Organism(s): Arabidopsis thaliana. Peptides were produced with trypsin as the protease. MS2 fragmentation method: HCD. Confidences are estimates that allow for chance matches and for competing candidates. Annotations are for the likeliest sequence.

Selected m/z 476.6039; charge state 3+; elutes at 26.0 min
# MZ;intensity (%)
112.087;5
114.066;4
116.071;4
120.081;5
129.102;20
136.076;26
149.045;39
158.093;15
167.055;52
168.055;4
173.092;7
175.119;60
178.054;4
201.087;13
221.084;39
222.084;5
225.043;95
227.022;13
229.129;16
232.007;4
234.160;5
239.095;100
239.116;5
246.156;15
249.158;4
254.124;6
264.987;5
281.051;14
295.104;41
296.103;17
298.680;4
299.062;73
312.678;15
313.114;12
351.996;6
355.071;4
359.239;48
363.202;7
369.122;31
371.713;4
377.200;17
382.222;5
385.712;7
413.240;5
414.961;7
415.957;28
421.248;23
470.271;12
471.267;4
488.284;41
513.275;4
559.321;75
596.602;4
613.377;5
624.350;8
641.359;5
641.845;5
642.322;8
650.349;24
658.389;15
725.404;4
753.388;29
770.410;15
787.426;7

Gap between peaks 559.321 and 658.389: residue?
The spacing of 99.068 matches valine (V), whose residue mass is 99.068.

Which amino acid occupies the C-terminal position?
That is arginine (R).

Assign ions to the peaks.
112.087 imm R-NH3; 158.093 y(1)-NH3; 175.119 y(1); 229.129 y(2)-NH3; 246.156 y(2); 312.678 b(5)-NH3++; 359.239 y(3); 377.200 b(6)-NH3++; 382.222 b(3)-NH3; 385.712 b(6)++; 413.240 internal VAEI; 470.271 y(4)-H2O; 488.284 y(4); 513.275 internal NRLE; 559.321 y(5); 624.350 b(5)-NH3; 641.359 y(6)-NH3; 641.845 y(11)-NH3++; 650.349 y(11)++; 658.389 y(6); 753.388 b(6)-NH3; 770.410 b(6); 787.426 y(7)

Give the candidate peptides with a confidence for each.
KNRLEEVAEIAR
Match confidence: high
Next best: nothing close

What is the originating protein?
11-beta-hydroxysteroid dehydrogenase 1A (HSD1, P0DKC5), residues 81 to 92.